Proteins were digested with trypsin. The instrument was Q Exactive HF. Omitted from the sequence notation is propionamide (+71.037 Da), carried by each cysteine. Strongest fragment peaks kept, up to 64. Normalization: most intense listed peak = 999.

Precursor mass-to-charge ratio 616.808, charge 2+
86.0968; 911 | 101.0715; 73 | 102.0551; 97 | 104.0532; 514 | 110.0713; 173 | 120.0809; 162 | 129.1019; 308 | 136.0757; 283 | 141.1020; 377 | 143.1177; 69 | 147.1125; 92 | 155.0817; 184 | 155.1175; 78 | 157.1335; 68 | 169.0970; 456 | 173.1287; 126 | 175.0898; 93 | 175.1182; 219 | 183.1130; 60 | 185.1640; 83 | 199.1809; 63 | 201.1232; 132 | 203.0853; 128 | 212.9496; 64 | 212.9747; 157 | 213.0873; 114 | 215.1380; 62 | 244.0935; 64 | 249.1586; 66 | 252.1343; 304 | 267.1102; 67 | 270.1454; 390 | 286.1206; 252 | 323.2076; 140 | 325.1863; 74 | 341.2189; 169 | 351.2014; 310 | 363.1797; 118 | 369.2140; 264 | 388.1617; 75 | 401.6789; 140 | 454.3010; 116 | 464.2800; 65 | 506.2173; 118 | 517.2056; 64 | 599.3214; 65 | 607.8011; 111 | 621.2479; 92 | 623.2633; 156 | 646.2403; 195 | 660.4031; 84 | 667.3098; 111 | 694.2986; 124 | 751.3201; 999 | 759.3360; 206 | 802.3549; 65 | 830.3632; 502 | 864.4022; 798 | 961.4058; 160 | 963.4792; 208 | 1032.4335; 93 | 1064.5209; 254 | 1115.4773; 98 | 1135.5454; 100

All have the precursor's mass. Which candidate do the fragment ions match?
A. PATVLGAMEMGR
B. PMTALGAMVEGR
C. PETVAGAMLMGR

Choose A, PATVLGAMEMGR.

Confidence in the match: very strong
Identified fragments: y7+ 751.3201 | L/I immonium 86.0968 | y8+ 864.4022 | M immonium 104.0532 | b2+ 169.0970 | b3+ 270.1454 | a2+ 141.1020 | b4-H2O+ 351.2014 | b3-H2O+ 252.1343 | b4+ 369.2140 | y10+ 1064.5209 | y1+ 175.1182 | y9+ 963.4792 | a4+ 341.2189 | y5+ 623.2633 | int. TV 201.1232 | int. AM 203.0853 | int. TV-CO 173.1287 | y6+ 694.2986 | y3+ 363.1797 | precursor-H2O++ 607.8011 | y11+ 1135.5454 | E immonium 102.0551 | int. AM-CO 175.0898 | b5-H2O+ 464.2800 | int. TV-H2O 183.1130